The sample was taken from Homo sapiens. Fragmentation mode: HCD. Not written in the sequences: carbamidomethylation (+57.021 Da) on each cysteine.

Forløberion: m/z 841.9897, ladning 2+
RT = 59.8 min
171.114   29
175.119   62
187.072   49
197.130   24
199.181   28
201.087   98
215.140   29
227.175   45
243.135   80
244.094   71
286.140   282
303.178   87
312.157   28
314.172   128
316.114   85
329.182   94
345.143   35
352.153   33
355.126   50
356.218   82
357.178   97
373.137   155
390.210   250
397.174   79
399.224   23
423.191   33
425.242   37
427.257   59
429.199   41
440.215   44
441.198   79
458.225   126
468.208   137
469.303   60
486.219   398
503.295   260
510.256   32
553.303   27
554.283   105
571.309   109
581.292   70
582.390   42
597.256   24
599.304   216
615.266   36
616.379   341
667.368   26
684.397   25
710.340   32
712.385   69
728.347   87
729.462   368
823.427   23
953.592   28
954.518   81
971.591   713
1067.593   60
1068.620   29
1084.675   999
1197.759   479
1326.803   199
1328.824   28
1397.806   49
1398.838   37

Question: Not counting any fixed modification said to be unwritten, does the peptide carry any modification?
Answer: No, there is none to report.

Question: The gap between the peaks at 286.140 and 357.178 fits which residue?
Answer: A residue mass of 71.037, that of alanine (A), matches the observed gap of 71.038.

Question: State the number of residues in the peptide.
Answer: It contains 16 residues.

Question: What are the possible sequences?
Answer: LGDAEIIELLILSGAR
Chance of being right: 99%
Other contenders: none found

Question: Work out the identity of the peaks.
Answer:
mz,ion
171.114,b(2)
175.119,y(1)
187.072,internal-DA
199.181,internal-II-CO
201.087,internal-AE
215.140,internal-EI-CO
227.175,internal-II
243.135,internal-EI
244.094,internal-GDA
286.140,b(3)
303.178,y(3)
314.172,internal-AEI
316.114,internal-DAE
329.182,a(4)
356.218,internal-EII
357.178,b(4)
373.137,internal-GDAE
390.210,y(4)
427.257,internal-AEII
429.199,internal-DAEI
458.225,a(5)
468.208,b(5)-H2O
469.303,internal-IIEL
486.219,b(5)
503.295,y(5)
571.309,a(6)
581.292,b(6)-H2O
599.304,b(6)
616.379,y(6)
684.397,a(7)
712.385,b(7)
729.462,y(7)
823.427,b(8)-H2O
954.518,b(9)
971.591,y(9)
1067.593,b(10)
1084.675,y(10)
1197.759,y(11)
1326.803,y(12)

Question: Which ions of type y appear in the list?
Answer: y1, y3, y4, y5, y6, y7, y9, y10, y11 and y12.

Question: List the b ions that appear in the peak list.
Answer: b2, b3, b4, b5, b6, b7, b9 and b10.